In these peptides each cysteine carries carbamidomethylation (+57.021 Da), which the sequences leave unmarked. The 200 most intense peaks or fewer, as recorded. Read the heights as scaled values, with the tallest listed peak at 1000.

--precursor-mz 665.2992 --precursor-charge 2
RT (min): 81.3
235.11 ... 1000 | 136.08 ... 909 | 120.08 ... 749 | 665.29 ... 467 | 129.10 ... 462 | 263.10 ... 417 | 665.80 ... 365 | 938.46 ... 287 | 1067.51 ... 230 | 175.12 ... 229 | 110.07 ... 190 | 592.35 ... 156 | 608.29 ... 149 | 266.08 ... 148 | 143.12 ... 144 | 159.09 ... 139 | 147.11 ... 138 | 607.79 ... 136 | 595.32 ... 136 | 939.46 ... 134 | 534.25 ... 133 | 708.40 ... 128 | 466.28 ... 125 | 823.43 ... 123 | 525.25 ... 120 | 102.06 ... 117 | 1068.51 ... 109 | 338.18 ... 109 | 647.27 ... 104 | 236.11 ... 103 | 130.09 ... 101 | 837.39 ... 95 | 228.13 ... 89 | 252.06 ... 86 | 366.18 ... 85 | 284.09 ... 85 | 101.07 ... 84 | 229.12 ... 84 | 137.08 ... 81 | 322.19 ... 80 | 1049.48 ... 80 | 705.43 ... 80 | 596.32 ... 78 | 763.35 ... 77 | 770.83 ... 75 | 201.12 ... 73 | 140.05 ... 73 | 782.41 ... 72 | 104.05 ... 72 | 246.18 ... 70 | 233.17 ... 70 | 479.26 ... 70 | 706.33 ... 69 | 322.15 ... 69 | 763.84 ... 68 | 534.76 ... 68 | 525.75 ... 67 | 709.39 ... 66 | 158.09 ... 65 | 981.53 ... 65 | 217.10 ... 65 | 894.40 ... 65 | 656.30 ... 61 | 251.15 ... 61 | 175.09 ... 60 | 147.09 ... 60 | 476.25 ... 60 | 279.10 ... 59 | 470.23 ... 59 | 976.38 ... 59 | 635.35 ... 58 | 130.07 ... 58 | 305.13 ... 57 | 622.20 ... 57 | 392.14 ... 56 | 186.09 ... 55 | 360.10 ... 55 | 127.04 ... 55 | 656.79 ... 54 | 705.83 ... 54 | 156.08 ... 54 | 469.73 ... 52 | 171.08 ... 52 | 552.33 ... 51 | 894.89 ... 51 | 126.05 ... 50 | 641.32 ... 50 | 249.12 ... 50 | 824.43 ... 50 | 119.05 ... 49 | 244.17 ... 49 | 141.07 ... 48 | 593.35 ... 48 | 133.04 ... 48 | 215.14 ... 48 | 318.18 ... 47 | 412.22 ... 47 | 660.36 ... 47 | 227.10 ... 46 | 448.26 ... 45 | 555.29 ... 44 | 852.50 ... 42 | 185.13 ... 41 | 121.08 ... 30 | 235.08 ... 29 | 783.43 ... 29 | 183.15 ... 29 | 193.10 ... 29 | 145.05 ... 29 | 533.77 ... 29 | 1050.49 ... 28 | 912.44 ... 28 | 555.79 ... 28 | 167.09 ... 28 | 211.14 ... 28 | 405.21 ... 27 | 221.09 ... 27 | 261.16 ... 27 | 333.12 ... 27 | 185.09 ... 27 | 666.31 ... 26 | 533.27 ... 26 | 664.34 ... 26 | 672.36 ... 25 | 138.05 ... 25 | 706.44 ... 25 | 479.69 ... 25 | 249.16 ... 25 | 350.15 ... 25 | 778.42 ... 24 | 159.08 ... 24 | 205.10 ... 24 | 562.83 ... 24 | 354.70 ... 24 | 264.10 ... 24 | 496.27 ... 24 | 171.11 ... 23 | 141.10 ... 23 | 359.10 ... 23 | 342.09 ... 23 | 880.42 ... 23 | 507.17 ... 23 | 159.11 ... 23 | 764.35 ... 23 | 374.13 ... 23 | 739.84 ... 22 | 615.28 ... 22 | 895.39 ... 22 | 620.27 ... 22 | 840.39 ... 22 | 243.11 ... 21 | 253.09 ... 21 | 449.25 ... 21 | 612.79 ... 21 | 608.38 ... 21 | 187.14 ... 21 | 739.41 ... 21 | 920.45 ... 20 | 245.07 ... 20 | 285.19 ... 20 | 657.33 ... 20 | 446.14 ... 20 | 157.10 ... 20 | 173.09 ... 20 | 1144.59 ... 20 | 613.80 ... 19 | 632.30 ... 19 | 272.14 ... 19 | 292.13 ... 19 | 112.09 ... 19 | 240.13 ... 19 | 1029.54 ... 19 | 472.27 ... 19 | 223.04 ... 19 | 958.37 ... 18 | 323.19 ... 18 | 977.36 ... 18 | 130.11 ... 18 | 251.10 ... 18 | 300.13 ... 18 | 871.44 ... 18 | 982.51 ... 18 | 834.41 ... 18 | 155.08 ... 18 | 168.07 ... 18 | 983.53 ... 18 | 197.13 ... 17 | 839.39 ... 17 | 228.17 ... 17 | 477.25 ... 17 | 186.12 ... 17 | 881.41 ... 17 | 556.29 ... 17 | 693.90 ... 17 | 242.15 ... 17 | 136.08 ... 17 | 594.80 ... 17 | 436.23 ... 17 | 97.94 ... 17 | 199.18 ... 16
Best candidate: DFEDDIEKYR
How sure: 99%
Elemental formula: C58H84N14O22; Theoretical neutral mass: 1328.5885 Da; Precursor error: -3.5 ppm; Intensity explained: 46%; Protein: PCI domain-containing protein (NEMVEDRAFT_v1g20376, A7S347); Taxon: Nematostella vectensis
Fragment ions:
235.11,a2
136.08,Y immonium
120.08,F immonium
263.10,b2
938.46,y7
1067.51,y8
175.12,y1
608.29,y9++ M+1
607.79,y9++
595.32,y4
939.46,y7 M+1
534.25,y8++
708.40,y5
466.28,y3
823.43,y6
525.25,y8-H2O++
102.06,E immonium
1068.51,y8 M+1
338.18,y2
236.11,a2 M+1
229.12,DI internal
137.08,Y immonium M+1
1049.48,y8-H2O
596.32,y4 M+1
201.12,DI-CO internal
534.76,y8++ M+1
525.75,y8-H2O++ M+1
158.09,y1-NH3
656.30,p-H2O++
470.23,y7++ M+1
622.20,b5
392.14,b3
360.10,EDD internal
656.79,p-NH3++
469.73,y7++
412.22,y6++
121.08,F immonium M+1
1050.49,y8-H2O M+1
354.70,y5++
264.10,b2 M+1
342.09,EDD-H2O internal
507.17,b4
374.13,b3-H2O
920.45,y7-H2O
245.07,ED internal
112.09,R-NH3 immonium

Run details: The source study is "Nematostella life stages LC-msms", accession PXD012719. Sample organism: Nematostella vectensis. Protein cleavage by trypsin. Acquired on Q Exactive with HCD.